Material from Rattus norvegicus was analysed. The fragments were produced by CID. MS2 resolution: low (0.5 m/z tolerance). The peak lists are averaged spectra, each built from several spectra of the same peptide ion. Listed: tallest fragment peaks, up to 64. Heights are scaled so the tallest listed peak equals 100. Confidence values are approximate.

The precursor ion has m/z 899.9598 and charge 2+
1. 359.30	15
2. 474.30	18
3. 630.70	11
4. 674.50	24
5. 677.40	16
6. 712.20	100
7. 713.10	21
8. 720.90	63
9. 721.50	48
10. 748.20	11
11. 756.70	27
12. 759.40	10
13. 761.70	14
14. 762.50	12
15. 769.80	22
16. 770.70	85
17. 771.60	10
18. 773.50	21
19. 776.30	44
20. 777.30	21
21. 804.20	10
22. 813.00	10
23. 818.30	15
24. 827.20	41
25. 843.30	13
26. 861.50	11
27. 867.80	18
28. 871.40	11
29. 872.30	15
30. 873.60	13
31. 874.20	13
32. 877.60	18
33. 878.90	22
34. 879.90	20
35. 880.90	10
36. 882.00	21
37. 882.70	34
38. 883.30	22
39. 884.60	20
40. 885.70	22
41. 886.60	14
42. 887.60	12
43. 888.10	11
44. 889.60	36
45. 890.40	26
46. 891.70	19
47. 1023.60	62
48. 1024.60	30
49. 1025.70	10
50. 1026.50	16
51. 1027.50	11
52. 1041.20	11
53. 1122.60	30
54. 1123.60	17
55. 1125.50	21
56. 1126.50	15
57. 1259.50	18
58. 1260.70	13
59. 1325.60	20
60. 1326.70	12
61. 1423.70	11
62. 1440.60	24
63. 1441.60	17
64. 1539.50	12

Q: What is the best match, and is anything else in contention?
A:
1) NFDYHVLHVAEDVIK (0.99)

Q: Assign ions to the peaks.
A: y12++ at 712.20, b13++ at 770.70, b12++ at 720.90, y9+ at 1023.60, b6+ at 776.30, b14++ at 827.20, b7+ at 889.60, y10+ at 1122.60, y9+ isotope at 1024.60, b7+ isotope at 890.40, b12+ at 1440.60, y6+ at 674.50, b6+ isotope at 777.30, b9+ at 1125.50, y7+ at 773.50, b11+ at 1325.60, y4+ at 474.30, y10+ isotope at 1123.60, b12+ isotope at 1441.60, b5+ at 677.40, b8+ at 1026.50, b9+ isotope at 1126.50, y3+ at 359.30, b7-NH3+ at 872.30, b11+ isotope at 1326.70, b7-H2O+ at 871.40, b8+ isotope at 1027.50, b12-NH3+ at 1423.70, b6-NH3+ at 759.40

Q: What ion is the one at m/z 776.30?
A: m/z 776.30 is b6+: the first 6 residues (NFDYHV), charge 1+.

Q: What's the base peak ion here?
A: Peak at m/z 712.20, assigned y12++: the last 12 residues (YHVLHVAEDVIK), charge 2+.

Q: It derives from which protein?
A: Prostaglandin G/H synthase 1 (Ptgs1, Q63921), residues 441 to 455.

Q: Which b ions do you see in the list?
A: b5, b6, b7, b8, b9, b11, b12, b13 and b14.